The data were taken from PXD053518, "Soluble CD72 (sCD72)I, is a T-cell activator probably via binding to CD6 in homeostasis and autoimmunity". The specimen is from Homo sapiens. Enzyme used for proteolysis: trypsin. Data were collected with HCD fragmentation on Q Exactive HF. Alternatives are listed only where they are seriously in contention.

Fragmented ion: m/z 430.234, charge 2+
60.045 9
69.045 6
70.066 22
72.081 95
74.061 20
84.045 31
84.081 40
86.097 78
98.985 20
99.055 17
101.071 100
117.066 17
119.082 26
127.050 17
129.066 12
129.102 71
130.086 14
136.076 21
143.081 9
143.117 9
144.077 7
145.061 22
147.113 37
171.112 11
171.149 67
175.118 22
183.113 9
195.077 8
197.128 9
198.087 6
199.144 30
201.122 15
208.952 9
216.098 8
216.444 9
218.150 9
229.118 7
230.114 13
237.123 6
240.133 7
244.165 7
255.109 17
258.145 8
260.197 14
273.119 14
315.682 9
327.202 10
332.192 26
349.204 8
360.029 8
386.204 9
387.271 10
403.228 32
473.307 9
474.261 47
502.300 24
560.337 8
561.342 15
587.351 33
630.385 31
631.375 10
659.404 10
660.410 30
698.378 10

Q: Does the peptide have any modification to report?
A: No, none.

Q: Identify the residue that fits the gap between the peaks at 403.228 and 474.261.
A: The peaks are 71.033 apart, matching alanine (A) with residue mass 71.037.

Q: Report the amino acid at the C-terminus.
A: It is lysine (K).

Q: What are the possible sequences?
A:
1) GSQLAAGQK (prob. 0.99)

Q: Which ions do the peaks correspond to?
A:
147.113,y1 +K
332.192,y3 +GQ
403.228,y4 +A
474.261,y5 +A
587.351,y6 +L
145.061,b2 +GS
273.119,b3 +Q
386.204,b4 +L
129.102,y1-H2O
130.086,y1-NH3
258.145,y2-NH3
698.378,y7-NH3
127.050,b2-H2O
255.109,b3-H2O
117.066,a2
60.045,immonium S
84.045,immonium Q-NH3
84.081,immonium K-NH3
86.097,immonium L/I
101.071,immonium Q

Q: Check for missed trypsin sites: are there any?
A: There are none.

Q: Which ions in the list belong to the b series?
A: b2, b3 and b4.

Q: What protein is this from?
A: Antigen peptide transporter 2 (TAP2, Q03519), residues 604 to 612.

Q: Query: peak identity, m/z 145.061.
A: The signal at m/z 145.061 corresponds to b2, namely the first 2 residues (GS), charge 1+.